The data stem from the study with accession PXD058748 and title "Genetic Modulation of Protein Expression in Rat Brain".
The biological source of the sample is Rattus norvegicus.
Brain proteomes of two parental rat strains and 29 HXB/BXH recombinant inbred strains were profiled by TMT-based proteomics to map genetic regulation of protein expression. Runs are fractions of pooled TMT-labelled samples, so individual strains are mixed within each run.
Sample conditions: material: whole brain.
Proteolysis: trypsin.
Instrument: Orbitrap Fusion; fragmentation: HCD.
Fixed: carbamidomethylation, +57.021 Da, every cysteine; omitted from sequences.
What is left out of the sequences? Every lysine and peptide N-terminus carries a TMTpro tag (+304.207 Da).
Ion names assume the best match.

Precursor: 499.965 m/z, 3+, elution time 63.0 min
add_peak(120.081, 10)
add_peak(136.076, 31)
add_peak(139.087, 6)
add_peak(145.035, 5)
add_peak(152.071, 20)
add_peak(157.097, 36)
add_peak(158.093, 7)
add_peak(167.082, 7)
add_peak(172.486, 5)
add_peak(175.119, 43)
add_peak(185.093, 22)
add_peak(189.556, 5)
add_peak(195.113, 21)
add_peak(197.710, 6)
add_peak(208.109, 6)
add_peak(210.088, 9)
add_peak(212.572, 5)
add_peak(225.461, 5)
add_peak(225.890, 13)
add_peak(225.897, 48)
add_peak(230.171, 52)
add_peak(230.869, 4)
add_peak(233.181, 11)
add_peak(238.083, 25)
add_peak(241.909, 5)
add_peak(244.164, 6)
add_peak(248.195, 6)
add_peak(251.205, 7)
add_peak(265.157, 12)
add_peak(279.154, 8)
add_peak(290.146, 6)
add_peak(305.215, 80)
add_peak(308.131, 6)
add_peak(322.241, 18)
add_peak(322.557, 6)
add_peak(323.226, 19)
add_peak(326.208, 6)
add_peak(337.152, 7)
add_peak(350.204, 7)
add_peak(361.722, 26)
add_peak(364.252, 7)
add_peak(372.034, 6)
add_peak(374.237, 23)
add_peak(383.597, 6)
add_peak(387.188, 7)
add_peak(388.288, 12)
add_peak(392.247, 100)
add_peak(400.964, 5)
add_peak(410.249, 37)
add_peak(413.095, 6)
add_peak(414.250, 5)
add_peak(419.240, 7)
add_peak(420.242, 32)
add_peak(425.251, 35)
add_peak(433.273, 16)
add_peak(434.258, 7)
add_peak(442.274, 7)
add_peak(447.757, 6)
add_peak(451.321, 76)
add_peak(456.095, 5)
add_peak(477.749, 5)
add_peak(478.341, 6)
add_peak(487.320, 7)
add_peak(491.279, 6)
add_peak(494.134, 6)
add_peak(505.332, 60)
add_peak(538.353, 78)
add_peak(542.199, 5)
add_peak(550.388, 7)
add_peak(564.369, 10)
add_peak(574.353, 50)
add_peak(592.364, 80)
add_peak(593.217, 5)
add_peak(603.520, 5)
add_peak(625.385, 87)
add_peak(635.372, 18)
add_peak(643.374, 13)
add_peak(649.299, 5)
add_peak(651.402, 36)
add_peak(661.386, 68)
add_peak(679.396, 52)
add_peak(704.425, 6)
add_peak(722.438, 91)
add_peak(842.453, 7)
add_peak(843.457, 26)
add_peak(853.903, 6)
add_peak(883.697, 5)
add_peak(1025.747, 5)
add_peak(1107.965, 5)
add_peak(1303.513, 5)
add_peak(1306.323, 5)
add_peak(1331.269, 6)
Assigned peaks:
m/z 451.321: y1 +K
m/z 538.353: y2 +S
m/z 625.385: y3 +S
m/z 722.438: y4 +P
m/z 361.722: y4++
m/z 410.249: y5++ +P
m/z 392.247: b1 +S
m/z 505.332: b2 +L
m/z 592.364: b3 +S
m/z 679.396: b4 +S
m/z 704.425: y4-H2O
m/z 487.320: b2-H2O
m/z 574.353: b3-H2O
m/z 661.386: b4-H2O
m/z 364.252: a1
m/z 564.369: a3
m/z 651.402: a4
m/z 157.097: SP-CO internal
m/z 167.082: SP-H2O internal
m/z 185.093: SP internal
m/z 195.113: PP internal
m/z 305.215: intact tag
Top hit: SLSSPPSSK [99%]
PTMs: only the fixed ones | Formula: C53[13C]14H114N12[15N]4O21 | Explained intensity: 57% | Protein: Nuclear factor 1 (Nfib, A0ABK0M4W7) | Species: Rattus norvegicus | Measured neutral mass: 1496.873 Da | Stretches of unproven order: none